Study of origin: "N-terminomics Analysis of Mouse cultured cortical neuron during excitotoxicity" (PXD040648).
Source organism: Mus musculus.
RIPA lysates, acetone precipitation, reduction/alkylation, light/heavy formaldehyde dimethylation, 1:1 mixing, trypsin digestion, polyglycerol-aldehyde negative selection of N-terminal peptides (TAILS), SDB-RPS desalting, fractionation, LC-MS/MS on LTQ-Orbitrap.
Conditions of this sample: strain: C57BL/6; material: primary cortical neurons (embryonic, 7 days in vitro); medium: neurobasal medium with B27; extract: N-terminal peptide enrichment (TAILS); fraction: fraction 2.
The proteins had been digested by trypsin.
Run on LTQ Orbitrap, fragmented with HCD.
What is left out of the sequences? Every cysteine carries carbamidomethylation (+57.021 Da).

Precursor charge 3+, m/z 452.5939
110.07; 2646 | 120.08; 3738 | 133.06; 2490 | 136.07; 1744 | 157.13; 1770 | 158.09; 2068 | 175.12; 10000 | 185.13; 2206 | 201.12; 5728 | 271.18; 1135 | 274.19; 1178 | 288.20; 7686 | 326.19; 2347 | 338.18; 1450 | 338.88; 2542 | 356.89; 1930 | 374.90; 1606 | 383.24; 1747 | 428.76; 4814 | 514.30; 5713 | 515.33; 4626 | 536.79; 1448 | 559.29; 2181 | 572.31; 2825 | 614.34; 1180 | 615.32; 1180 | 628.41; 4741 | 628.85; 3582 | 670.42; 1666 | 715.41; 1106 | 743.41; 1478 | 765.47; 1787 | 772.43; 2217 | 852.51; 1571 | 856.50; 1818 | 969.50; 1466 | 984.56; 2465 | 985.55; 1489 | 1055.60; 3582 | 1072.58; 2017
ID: [Dimethyl]-ALASEWK[Dimethyl]PEIR, 0.90
Modified residues: dimethylation on the N-terminus and dimethylation on K7 | Molecular formula: C63H102N16O17 | Share of listed intensity explained: 48% | Protein: Neural cell adhesion molecule 1 (Ncam1, P13595) | Location: 641-651 | Organism: Mus musculus | Observed mass: 1354.760 Da
Peak assignments: internal LA-28 (157.13); y1-17 (158.09); y1 (175.12); internal LA (185.13); y2-17 (271.18); y2 (288.20); y6^2 (428.76); y4 (514.30); y8^2 (536.79); internal SEWK[Dimethyl] (559.29); y9^2 (572.31); y10^2 (628.85); y5 (670.42); y6 (856.50); y7 (985.55); y8 (1072.58)